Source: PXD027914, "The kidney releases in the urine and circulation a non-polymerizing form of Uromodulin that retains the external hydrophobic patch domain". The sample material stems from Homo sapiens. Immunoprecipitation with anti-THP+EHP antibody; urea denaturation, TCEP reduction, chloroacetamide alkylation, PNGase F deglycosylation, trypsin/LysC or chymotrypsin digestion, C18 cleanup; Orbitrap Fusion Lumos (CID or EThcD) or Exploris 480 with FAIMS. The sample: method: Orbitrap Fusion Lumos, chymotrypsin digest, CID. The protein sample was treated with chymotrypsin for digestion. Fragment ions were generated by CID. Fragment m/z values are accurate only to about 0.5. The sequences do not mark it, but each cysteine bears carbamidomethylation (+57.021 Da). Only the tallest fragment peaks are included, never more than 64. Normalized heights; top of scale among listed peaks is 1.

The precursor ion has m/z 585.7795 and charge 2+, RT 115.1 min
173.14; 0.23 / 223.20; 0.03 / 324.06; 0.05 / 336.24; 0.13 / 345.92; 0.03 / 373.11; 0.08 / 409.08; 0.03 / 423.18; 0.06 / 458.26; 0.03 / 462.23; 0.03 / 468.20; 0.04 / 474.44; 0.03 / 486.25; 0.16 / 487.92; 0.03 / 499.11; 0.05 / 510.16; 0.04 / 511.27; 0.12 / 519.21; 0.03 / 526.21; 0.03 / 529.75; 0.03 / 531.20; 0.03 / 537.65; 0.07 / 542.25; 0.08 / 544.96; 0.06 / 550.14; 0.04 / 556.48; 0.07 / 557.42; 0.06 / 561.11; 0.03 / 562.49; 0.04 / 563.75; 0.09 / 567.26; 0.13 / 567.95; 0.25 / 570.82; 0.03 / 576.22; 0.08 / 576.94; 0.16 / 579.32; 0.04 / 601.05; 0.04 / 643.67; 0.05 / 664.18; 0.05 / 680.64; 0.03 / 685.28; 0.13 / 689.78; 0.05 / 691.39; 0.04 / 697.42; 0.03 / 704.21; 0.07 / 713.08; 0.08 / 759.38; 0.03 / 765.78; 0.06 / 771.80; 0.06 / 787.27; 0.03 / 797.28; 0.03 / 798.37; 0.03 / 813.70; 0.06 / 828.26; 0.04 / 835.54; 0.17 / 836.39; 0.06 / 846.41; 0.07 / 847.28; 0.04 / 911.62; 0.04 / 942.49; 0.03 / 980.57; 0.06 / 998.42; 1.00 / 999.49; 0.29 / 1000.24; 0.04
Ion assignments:
* 173.14 = y2
* 336.24 = y3
* 685.28 = y6
* 373.11 = b3
* 486.25 = b4
* 835.54 = b7
* 998.42 = b8
* 468.20 = b4-H2O
* 458.26 = a4
* 576.94 = p-H2O++
* 836.39 = b7 13C
* 999.49 = b8 13C
Putative IDs:
1) VCLISDFYPG - very strong, 98%
Elemental formula: C54H79N11O16S
Matched intensity: 47%
Bonds covered: 4 of 9
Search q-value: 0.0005
Precursor neutral mass: 1169.544 Da
Cleavage: one end was not made by the enzyme